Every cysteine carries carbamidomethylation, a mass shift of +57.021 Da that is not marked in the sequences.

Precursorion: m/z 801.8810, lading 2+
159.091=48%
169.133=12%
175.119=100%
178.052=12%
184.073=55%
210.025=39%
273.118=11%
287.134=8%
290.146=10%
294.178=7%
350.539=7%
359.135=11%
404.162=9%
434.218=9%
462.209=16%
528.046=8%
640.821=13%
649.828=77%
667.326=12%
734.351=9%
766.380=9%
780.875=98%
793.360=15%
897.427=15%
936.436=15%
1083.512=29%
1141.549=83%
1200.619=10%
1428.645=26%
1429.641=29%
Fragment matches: 175.12 [y(1) +R]; 290.15 [y(2) +D]; 667.33 [y(5) +FVM]; 766.38 [y(6) +V]; 897.43 [y(7) +M]; 1141.55 [y(9) +PF]; 462.21 [b(3) +[Carbamyl]-FDR]; 936.44 [b(7)]; 1083.51 [b(8) +F]; 1428.65 [b(11) +VMD]; 273.12 [y(2)-NH3]; 404.16 [y(3)-NH3]; 640.82 [y(10)-NH3²⁺]; 434.22 [a(3)]; 793.36 [prec-NH3²⁺]; 1429.64 [b(11) M+1]
First choice: [Carbamyl]-FDRPFMVFVMDR
Chance of being right: 0.90
Matched intensity: 50% | Bond coverage: 7 of 11 | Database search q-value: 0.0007 | Protein match: Thyroxine-binding globulin (LOC106585699, A0A1S3PJY5) | Residues: 471-482 | Species: Salmo salar | Residues the ladder does not order: F1-R3, P4-F5, V9-M10

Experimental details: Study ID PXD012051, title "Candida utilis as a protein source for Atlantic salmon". The sample is from Salmo salar. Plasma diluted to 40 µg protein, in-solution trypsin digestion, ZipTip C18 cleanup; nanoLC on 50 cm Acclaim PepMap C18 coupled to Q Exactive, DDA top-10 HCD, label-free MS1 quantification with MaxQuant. Digestion was done with trypsin. The peptides were measured on Q Exactive.